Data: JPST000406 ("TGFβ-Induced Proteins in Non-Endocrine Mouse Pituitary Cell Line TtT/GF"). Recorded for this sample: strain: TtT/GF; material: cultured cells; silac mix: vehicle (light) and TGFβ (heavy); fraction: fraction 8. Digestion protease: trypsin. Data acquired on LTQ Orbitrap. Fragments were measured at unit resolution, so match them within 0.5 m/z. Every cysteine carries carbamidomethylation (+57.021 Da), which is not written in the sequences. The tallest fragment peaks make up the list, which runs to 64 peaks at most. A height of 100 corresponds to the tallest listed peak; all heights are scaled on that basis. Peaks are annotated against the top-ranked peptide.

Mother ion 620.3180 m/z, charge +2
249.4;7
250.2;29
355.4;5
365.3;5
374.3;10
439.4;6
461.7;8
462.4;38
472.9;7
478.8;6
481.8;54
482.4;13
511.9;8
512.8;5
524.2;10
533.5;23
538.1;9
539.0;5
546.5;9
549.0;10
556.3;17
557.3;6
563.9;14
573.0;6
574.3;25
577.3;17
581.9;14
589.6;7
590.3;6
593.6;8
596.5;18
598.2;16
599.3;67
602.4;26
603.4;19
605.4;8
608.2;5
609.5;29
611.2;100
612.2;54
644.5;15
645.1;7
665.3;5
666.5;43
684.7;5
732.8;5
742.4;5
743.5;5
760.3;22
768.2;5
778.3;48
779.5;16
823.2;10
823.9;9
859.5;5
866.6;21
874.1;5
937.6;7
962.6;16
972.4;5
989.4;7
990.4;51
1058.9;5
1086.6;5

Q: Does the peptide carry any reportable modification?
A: Yes, the peptide is modified: a heavy SILAC label on K12.

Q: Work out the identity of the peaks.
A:
- 250.2: y(2)
- 365.3: y(3)
- 462.4: y(4)
- 609.5: y(5)
- 666.5: y(6)
- 866.6: y(8)
- 937.6: y(9)
- 533.5: y(10)²⁺
- 374.3: b(4)
- 574.3: b(6)
- 778.3: b(8)
- 990.4: b(10)
- 556.3: b(6)-H2O
- 760.3: b(8)-H2O
- 972.4: b(10)-H2O
- 611.2: parent-H2O²⁺

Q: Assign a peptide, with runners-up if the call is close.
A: SSQASLGFPDPK(+6) (high, 99%)

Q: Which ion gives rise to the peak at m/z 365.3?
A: Assignment for m/z 365.3: y(3), i.e. the last 3 residues (DPK), charge 1+.

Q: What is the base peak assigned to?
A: The ion parent-H2O²⁺ accounts for m/z 611.2: the whole peptide after loss of water.